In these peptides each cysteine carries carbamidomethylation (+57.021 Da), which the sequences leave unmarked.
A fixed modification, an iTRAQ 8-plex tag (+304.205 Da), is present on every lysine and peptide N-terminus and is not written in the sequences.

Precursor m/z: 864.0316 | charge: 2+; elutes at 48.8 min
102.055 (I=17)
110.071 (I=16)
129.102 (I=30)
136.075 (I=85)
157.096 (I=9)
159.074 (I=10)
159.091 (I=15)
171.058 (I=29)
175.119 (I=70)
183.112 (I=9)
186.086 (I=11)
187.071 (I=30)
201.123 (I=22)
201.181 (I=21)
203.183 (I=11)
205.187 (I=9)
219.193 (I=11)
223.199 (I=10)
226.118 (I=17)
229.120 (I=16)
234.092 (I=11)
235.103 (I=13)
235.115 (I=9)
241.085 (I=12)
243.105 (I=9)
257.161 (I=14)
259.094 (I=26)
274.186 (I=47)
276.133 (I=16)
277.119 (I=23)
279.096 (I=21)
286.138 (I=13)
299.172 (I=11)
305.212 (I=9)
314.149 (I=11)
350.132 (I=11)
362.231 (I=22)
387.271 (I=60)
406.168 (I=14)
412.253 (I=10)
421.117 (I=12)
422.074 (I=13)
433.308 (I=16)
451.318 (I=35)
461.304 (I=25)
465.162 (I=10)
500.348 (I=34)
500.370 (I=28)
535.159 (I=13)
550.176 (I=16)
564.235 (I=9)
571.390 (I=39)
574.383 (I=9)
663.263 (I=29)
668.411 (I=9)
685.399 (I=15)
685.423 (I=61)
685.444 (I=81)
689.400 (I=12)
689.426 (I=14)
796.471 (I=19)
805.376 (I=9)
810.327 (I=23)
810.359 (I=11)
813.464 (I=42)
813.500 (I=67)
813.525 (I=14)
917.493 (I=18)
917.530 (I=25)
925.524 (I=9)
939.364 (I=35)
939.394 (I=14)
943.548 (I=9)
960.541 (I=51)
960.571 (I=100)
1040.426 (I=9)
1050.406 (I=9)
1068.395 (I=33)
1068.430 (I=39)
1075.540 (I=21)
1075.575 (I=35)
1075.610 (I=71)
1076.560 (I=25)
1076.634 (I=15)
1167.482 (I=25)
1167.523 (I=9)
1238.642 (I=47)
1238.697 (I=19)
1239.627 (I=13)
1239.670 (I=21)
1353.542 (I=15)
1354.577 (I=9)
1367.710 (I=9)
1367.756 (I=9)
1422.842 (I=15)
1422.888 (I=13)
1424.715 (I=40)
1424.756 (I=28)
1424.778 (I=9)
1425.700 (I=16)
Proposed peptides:
  GVIDLDVFLK, probability 90%
Molecular formula: C67[13C]14H135N17[15N]2O21 | Error: -0.2 ppm | Cleavages seen: 6 of 9 | Observed mass: 1726.049 Da | Order not shown by the fragments: L5-D6, V7-L9
Fragment annotation: y_1 (451.318), b_6 (917.530), b_2 (461.304), b_1 (362.231), a_2 (433.308), b_4 (689.426), intact tag (305.212), b_3 (574.383)

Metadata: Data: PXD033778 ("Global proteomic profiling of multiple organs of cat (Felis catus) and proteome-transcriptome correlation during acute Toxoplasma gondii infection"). The sample was taken from Felis catus. Sample conditions: time: 7 days post-infection. Peptides were produced with trypsin as the protease. The spectra were recorded on TripleTOF 5600.